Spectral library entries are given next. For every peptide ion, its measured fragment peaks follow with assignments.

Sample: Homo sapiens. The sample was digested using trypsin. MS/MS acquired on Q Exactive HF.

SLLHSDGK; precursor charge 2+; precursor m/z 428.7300
103.11 5
110.07 23 Imm-H
116.07 3
117.32 6
128.24 3
129.10 29 y1-H2O
130.09 11 y1-NH3
134.67 4
136.08 5
140.51 3
147.11 8 y1
159.11 4
173.13 100 a2
186.12 6 y2-H2O
187.11 3 y2-NH3
201.12 19 b2
204.13 40 y2
218.15 4
226.24 4
229.25 3
234.12 4
251.15 12 int. LH
319.16 5 y3
325.88 4
328.67 14 y6^2+
340.12 16 int. HSD
368.90 17
406.19 24 y4
453.21 4 int. LHSD
525.24 6 y5-H2O
543.25 28 y5
635.31 5 b6-H2O
638.33 5 y6-H2O
656.34 28 y6
670.32 5
694.93 3
Confidence: 99%